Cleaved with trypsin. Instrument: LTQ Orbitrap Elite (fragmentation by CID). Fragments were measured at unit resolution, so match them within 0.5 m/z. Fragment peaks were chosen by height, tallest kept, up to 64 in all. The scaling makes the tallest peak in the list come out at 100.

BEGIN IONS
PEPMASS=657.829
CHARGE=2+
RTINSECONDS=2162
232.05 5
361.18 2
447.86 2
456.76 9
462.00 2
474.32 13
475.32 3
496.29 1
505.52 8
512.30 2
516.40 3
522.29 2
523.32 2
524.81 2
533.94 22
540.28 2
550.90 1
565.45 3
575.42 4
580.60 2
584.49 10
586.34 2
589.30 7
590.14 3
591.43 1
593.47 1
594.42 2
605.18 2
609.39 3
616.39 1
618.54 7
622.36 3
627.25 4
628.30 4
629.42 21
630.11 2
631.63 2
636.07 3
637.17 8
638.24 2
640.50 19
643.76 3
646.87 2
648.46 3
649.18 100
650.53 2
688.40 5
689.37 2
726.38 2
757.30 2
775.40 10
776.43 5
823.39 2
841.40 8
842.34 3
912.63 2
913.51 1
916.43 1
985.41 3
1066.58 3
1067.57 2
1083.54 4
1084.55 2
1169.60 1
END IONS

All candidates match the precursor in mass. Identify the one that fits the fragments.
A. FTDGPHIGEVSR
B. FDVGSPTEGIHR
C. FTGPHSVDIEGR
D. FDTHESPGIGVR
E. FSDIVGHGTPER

The peptide is FTGPHSVDIEGR (C). Matched b and y ions by option: 5 for A, 1 for B, 17 for C, 2 for D and 2 for E.

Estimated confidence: 0.99
Fragment matches:
y(2)+: 232.05
y(3)+: 361.18
y(8)++: 456.76
y(4)+: 474.32
y(4)+ isotope: 475.32
y(9)++: 505.52
y(10)++: 533.94
b(5)+: 540.28
y(11)++: 584.49
y(5)+: 589.30
y(5)+ isotope: 590.14
b(6)-H2O+: 609.39
b(6)+: 627.25
precursor-H2O++: 649.18
y(6)+: 688.40
y(6)+ isotope: 689.37
b(7)+: 726.38
y(7)+: 775.40
y(7)+ isotope: 776.43
b(8)+: 841.40
b(8)+ isotope: 842.34
y(10)+: 1066.58
y(10)+ isotope: 1067.57
b(10)+: 1083.54
b(10)+ isotope: 1084.55